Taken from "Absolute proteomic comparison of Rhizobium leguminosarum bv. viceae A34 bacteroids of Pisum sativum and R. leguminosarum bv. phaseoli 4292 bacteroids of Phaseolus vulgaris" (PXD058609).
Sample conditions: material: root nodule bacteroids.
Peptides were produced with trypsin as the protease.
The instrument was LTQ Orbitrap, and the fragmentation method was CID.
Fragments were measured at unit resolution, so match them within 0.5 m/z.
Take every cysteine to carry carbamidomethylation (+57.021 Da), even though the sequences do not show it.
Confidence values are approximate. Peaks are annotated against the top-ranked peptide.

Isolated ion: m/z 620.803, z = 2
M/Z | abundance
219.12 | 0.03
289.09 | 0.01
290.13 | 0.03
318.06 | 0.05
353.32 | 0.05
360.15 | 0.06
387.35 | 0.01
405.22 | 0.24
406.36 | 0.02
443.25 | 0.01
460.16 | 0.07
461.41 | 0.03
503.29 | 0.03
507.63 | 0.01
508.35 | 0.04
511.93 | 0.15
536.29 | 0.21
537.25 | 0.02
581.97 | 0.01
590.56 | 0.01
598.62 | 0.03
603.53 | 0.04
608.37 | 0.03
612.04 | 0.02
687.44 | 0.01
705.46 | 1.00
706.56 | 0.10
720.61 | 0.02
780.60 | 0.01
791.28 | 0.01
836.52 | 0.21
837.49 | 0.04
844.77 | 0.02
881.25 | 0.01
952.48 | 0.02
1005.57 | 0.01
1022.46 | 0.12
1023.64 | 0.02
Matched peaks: y3 +ANR 360.15; y4 +T 461.41; y5 +F 608.37; y6 +P 705.46; y6^2+ 353.32; y7 +M 836.52; y8 +W 1022.46; y8^2+ 511.93; b2 +AF 219.12; b3 +W 405.22; b4 +M 536.29; b8 952.48; y6-H2O 687.44; a4 508.35; b3 isotope 406.36; b4 isotope 537.25; y6 isotope 706.56; y7 isotope 837.49; y8 isotope 1023.64
Ranked matches:
- AFWMPFTANR (0.99)
Modifications: none
Calculated monoisotopic mass: 1239.5859 Da
Intensity explained: 85%
Bonds covered: 7 of 9
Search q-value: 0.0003
Residues whose order the peaks leave open: A1-F2, N9-R10